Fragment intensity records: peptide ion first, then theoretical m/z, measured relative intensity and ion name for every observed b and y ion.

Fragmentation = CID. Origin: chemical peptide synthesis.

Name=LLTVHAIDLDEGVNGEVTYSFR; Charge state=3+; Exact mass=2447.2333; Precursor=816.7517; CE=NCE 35
m=318.1974 i=1 (b6++)
m=322.1874 i=10 (y2)
m=328.2231 i=1 (b3)
m=337.1689 i=1 (y5++)
m=409.2194 i=43 (y3)
m=427.2915 i=1 (b4)
m=432.2529 i=1 (b8++)
m=451.2243 i=1 (y7++)
m=536.7565 i=19 (y9++)
m=546.3084 i=4 (b10++)
m=564.3504 i=2 (b5)
m=572.2827 i=56 (y4)
m=586.2908 i=8 (y10++)
m=614.8015 i=10 (y11++)
m=635.3875 i=2 (b6)
m=639.3405 i=36 (b12++)
m=673.3304 i=100 (y5)
m=688.8746 i=53 (b13++)
m=736.8362 i=28 (y13++)
m=745.8961 i=32 (b14++)
m=748.4716 i=19 (b7)
m=772.3988 i=72 (y6)
m=774.4069 i=29 (b15++)
m=793.3783 i=10 (y14++)
m=838.9282 i=43 (b16++)
m=850.8917 i=5 (y15++)
m=863.4985 i=12 (b8)
m=888.4623 i=66 (b17++)
m=901.4414 i=21 (y7)
m=907.4338 i=1 (y16++)
m=942.9523 i=2 (y17++)
m=958.4629 i=57 (y8)
m=976.5826 i=21 (b9)
m=1072.5059 i=80 (y9)
m=1091.6095 i=18 (b10)
m=1168.0819 i=2 (y21++)
m=1171.5742 i=4 (y10)
m=1220.6521 i=17 (b11)
m=1228.5957 i=6 (y11)
m=1277.6736 i=17 (b12)
m=1357.6383 i=1 (y12)
m=1376.7421 i=19 (b13)
m=1472.6652 i=1 (y13)
m=1547.8064 i=1 (b15)

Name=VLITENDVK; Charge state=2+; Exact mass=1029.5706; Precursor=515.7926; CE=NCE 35
m=147.1128 i=1 (y1)
m=213.1598 i=35 (b2)
m=246.1812 i=5 (y2)
m=326.2438 i=12 (b3)
m=361.2082 i=1 (y3)
m=409.7163 i=11 (y7++)
m=427.2915 i=5 (b4)
m=466.2584 i=3 (y8++)
m=475.2511 i=4 (y4)
m=556.3341 i=2 (b5)
m=604.2937 i=9 (y5)
m=670.3770 i=1 (b6)
m=705.3414 i=50 (y6)
m=785.4039 i=8 (b7)
m=818.4254 i=100 (y7)
m=884.4724 i=4 (b8)
m=931.5095 i=2 (y8)

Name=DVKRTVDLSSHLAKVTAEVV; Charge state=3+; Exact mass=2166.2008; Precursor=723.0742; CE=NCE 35
m=215.1026 i=8 (b2)
m=217.1547 i=6 (y2)
m=343.1976 i=2 (b3)
m=346.1973 i=3 (y3)
m=350.2110 i=2 (b6++)
m=373.2263 i=5 (y7++)
m=407.7245 i=9 (b7++)
m=408.7449 i=4 (y8++)
m=417.2344 i=3 (y4)
m=464.2665 i=4 (b8++)
m=465.2870 i=1 (y9++)
m=499.2987 i=5 (b4)
m=507.7826 i=6 (b9++)
m=518.2820 i=3 (y5)
m=533.8164 i=12 (y10++)
m=551.2986 i=10 (b10++)
m=577.3324 i=8 (y11++)
m=600.3464 i=22 (b5)
m=617.3505 i=30 (y6)
m=619.8280 i=40 (b11++)
m=676.3701 i=89 (b12++)
m=677.3904 i=45 (y13++)
m=699.4148 i=37 (b6)
m=711.8886 i=45 (b13++)
m=734.9039 i=2 (y14++)
m=745.4454 i=11 (y7)
m=775.9361 i=41 (b14++)
m=784.4381 i=9 (y15++)
m=814.4418 i=83 (b7)
m=816.4825 i=88 (y8)
m=825.4703 i=56 (b15++)
m=875.9941 i=48 (b16++)
m=911.5127 i=31 (b17++)
m=927.5258 i=17 (b8)
m=929.5666 i=20 (y9)
m=976.0340 i=100 (b18++)
m=1014.5579 i=8 (b9)
m=1025.5682 i=56 (b19++)
m=1026.5942 i=16 (y19++)
m=1066.6255 i=6 (y10)
m=1101.5898 i=7 (b10)
m=1153.6576 i=1 (y11)
m=1238.6488 i=3 (b11)
m=1240.6896 i=2 (y12)
m=1351.7328 i=1 (b12)
m=1353.7737 i=2 (y13)
m=1422.7699 i=1 (b13)
m=1468.8005 i=1 (y14)
m=1550.8649 i=1 (b14)